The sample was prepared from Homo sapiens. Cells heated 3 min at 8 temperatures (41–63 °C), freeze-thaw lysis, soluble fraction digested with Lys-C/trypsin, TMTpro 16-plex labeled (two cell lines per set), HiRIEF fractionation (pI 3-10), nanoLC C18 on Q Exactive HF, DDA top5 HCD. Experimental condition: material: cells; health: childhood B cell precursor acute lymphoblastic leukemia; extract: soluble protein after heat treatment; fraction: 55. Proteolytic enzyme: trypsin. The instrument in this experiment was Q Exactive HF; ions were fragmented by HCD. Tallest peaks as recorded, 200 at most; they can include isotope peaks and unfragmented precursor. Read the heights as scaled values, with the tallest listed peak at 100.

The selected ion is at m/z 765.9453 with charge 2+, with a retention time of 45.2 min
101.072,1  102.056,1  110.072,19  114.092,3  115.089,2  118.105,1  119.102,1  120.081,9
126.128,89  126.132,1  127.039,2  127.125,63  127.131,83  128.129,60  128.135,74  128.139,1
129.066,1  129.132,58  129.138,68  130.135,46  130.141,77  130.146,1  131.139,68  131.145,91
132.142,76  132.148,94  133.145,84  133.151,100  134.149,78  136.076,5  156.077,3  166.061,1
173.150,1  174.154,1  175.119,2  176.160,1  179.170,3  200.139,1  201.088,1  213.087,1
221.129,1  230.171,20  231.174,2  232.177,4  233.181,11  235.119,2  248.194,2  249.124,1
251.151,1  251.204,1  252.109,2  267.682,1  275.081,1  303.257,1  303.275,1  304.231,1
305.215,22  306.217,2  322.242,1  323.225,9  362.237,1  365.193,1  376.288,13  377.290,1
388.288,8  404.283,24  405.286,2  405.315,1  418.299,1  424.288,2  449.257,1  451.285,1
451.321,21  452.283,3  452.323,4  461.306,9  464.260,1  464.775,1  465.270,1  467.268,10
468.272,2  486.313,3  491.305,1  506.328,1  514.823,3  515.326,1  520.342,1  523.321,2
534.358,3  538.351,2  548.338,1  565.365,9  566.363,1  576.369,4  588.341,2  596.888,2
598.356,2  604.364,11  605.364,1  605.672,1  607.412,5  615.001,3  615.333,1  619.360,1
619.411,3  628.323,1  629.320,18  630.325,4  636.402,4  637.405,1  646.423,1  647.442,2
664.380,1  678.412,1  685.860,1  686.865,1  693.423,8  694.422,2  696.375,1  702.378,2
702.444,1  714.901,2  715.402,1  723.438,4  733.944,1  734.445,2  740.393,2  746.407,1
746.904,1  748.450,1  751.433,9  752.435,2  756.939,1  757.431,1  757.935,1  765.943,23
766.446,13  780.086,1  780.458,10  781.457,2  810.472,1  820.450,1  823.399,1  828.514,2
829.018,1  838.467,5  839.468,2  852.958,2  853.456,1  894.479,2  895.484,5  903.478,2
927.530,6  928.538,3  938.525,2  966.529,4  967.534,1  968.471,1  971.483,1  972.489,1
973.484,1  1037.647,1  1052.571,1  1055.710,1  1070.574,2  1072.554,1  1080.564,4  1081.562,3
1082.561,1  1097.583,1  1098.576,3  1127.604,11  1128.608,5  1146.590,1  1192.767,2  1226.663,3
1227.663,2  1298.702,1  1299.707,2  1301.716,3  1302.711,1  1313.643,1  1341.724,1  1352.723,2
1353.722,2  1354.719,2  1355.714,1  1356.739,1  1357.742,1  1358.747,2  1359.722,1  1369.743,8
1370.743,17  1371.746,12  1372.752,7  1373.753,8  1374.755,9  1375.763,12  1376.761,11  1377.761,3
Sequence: (+304.21)-VGE(+14.02)FSGANK(+304.21) - 90%
Modifications: a TMTpro tag on the N-terminus, methylation on E3 and a TMTpro tag on K9
Formula: C56[13C]14H113N13[15N]4O20
Calculated mass: 1529.8699 Da
Error: +4.0 ppm
Share of listed intensity explained: 80%
Protein: Thioredoxin (TXN, P10599)
Protein positions: 86-94
Protein's organism: Homo sapiens
Precursor neutral mass: 1529.876 Da
Residues the ladder does not order: none
Fragment matches:
451.321  y1
565.365  y2
636.402  y3
693.423  y4
780.458  y5
927.530  y6
1070.574  y7
1127.604  y8
404.283  b1
461.306  b2
604.364  b3
751.433  b4
838.467  b5
895.484  b6
966.529  b7
1080.564  b8
548.338  y2-NH3
1052.571  y7-H2O
820.450  b5-H2O
376.288  a1
576.369  a3
723.438  a4
810.472  a5
938.525  a7
756.939  precursor-H2O++
757.431  precursor-NH3++
765.943  precursor++
120.081  F immonium
305.215  whole tag
126.128  tag reporter
126.132  tag reporter
127.125  tag reporter
127.131  tag reporter
128.129  tag reporter
128.135  tag reporter
128.139  tag reporter
129.132  tag reporter
129.138  tag reporter
130.135  tag reporter
130.141  tag reporter
130.146  tag reporter
131.139  tag reporter
131.145  tag reporter
132.142  tag reporter
132.148  tag reporter
133.145  tag reporter
133.151  tag reporter
134.149  tag reporter
306.217  whole tag iso1
377.290  a1 iso1
405.286  b1 iso1
452.323  y1 iso1
566.363  y2 iso1
605.364  b3 iso1
637.405  y3 iso1
694.422  y4 iso1
752.435  b4 iso1
757.935  precursor-NH3++ iso1
766.446  precursor++ iso1
781.457  y5 iso1
839.468  b5 iso1
928.538  y6 iso1
967.534  b7 iso1
1081.562  b8 iso1
1082.561  b8 iso2
1128.608  y8 iso1